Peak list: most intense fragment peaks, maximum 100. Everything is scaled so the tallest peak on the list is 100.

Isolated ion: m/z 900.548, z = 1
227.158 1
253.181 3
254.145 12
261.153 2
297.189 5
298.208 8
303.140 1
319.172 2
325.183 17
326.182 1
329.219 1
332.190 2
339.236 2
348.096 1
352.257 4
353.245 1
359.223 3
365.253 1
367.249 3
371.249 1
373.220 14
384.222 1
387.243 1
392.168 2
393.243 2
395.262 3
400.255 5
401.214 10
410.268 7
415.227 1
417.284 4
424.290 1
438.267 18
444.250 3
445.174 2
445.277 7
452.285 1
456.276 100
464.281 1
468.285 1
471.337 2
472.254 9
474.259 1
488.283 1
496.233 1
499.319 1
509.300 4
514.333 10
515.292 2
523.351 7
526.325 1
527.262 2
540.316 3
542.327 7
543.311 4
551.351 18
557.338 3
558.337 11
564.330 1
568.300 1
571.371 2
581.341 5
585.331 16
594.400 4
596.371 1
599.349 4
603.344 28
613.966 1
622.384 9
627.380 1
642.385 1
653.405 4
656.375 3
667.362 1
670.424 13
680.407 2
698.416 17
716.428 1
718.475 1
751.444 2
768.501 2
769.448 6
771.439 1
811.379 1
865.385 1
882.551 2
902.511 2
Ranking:
#1 LALFPGVAL 99%
Calculated monoisotopic mass: 899.5480 Da | Share of listed intensity explained: 55% | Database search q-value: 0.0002 | From protein: Protein disulfide-isomerase A3 (PDIA3, P30101) | Organism: Homo sapiens | Precursor neutral mass: 899.541 Da | Order taken from the database: L1-A2
Fragment ions:
y5: 456.276
y6: 603.344
b7: 698.416
internal-PGVA: 325.183
a7: 670.424
internal-PGV: 254.145
a5: 514.333
internal-FPGV: 401.214
b3: 298.208
b5: 542.327
b4: 445.277
b8: 769.448
b6-H2O: 581.341
a4: 417.284
b6: 599.349
y4: 359.223
internal-ALF: 332.190
b8-H2O: 751.444
b7-H2O: 680.407
internal-LF: 261.153
internal-LFPG: 415.227
y7: 716.428
internal-PGVA iso1: 326.182

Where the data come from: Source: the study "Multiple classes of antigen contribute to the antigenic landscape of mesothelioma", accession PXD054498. Organism: Homo sapiens. Conditions of this sample: material: pleural effusion cells; clinical group: epithelioid malignant pleural mesothelioma; extract: HLA class I peptides (W6/32 immunoprecipitation). Digestion protocol: none (no protease). Instrument | Bruker Daltonics timsTOF series.